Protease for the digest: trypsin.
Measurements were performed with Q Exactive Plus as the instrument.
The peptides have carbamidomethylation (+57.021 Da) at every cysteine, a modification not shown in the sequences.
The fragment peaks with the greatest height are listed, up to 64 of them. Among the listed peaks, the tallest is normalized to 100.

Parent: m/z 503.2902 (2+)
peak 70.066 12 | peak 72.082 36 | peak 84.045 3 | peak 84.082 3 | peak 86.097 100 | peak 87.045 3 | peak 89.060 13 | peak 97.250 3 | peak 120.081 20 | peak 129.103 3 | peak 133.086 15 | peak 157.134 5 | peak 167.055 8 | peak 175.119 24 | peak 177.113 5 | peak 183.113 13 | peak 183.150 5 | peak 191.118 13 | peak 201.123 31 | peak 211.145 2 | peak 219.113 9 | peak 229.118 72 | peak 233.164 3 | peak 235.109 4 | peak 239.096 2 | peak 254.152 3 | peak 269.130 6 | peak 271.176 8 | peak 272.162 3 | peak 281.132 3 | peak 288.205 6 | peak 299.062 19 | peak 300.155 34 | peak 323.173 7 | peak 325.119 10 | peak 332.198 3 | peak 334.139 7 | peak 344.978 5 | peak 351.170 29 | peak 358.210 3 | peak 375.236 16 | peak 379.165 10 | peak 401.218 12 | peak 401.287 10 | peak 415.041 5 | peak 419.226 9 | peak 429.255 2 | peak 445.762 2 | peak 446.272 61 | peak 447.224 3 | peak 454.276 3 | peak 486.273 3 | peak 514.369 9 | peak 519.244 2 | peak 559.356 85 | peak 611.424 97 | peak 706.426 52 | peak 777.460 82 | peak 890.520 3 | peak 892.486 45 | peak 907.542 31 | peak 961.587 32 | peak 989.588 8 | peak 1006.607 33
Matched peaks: [(86.10, "immonium L/I"), (559.36, "y_5"), (777.46, "y_7"), (229.12, "b_2"), (446.27, "y_4"), (706.43, "y_6"), (892.49, "y_8"), (300.16, "b_3"), (201.12, "a_2"), (175.12, "y_1"), (120.08, "immonium F"), (375.24, "y_3"), (191.12, "internal-AF-CO"), (219.11, "internal-AF"), (419.23, "a_4"), (271.18, "y_2-NH3"), (334.14, "internal-DAF"), (288.21, "y_2"), (447.22, "b_4"), (272.16, "a_3"), (358.21, "y_3-NH3"), (332.20, "internal-AFL")]
Suggested sequence: LDAFLASIR, very high, 99%
Chemical formula: C46H76N12O13 | Share of listed intensity explained: 59% | Bonds covered: 8 of 8 | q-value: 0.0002 | Order not shown by the fragments: none